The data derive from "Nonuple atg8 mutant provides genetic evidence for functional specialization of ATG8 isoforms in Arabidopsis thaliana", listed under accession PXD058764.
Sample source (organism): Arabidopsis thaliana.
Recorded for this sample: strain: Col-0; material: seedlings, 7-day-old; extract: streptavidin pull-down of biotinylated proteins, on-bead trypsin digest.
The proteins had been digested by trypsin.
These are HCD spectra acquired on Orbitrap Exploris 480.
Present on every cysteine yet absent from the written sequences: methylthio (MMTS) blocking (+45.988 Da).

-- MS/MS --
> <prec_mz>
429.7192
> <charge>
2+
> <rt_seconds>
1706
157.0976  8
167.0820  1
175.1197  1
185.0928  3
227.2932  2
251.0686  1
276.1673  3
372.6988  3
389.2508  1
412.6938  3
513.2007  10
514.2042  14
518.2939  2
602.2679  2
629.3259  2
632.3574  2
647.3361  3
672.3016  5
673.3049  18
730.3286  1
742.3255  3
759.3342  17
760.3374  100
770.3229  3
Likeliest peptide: NPEETLR
Match confidence: weak
Competing matches: NPEEITR - very weak; NPEELTR - very weak
Measured neutral mass: 857.424 Da
Assignments for the leading candidate: 175.1197 is y1+, 372.6988 is y6++, 389.2508 is y3+, 518.2939 is y4+, 629.3259 is y5-H2O+, 647.3361 is y5+